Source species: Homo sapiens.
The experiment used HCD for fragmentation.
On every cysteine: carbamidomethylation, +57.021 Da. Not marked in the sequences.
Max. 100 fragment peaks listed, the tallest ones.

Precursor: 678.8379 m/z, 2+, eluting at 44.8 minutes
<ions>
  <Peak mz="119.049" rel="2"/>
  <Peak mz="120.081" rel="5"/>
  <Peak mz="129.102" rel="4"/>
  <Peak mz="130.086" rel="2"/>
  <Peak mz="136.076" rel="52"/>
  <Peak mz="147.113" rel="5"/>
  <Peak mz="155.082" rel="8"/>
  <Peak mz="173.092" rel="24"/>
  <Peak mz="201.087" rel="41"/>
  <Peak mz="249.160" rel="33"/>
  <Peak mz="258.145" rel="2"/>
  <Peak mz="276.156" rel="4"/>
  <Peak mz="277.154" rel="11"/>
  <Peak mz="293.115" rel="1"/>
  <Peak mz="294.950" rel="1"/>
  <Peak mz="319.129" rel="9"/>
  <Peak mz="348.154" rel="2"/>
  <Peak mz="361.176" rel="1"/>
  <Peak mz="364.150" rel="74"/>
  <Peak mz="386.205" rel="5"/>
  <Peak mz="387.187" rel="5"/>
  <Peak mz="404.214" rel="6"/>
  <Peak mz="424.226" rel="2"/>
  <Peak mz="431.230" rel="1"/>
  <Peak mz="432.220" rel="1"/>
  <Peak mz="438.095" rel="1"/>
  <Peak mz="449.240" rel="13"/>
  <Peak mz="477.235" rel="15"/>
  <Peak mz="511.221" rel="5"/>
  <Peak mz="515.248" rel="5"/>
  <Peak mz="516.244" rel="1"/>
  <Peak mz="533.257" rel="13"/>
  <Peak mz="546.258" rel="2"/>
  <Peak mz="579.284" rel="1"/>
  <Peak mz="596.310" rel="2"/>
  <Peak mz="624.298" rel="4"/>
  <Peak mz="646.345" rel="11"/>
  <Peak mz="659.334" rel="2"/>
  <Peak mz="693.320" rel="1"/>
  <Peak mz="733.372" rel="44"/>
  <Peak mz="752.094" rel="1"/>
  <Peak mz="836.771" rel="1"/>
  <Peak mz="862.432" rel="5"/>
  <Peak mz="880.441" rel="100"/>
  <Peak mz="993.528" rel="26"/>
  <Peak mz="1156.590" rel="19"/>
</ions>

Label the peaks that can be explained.
147.113 = y1 +K; 276.156 = y2 +E; 404.214 = y3 +Q; 533.257 = y4 +E; 646.345 = y5 +L; 733.372 = y6 +S; 880.441 = y7 +F; 993.528 = y8 +I; 1156.590 = y9 +Y; 201.087 = b2 +AE; 364.150 = b3 +Y; 477.235 = b4 +I; 624.298 = b5 +F; 129.102 = y1-H2O; 130.086 = y1-NH3; 258.145 = y2-H2O; 386.205 = y3-H2O; 387.187 = y3-NH3; 515.248 = y4-H2O; 862.432 = y7-H2O; 693.320 = b6-H2O; 173.092 = a2; 449.240 = a4; 596.310 = a5; 249.160 = internal-YI-CO; 277.154 = internal-YI; 293.115 = internal-EY; 424.226 = internal-YIF; 120.081 = imm. F; 136.076 = imm. Y

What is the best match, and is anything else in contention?
AEYIFSLEQEK
Assignment confidence: firm

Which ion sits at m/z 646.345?
m/z 646.345 is due to y5, that is, the last 5 residues (LEQEK), charge 1+.

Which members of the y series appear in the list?
y1, y2, y3, y4, y5, y6, y7, y8 and y9.

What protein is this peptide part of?
Transcription factor AP-4 (TFAP4, Q01664), residues 93 to 103.

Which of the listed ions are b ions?
b2, b3, b4 and b5.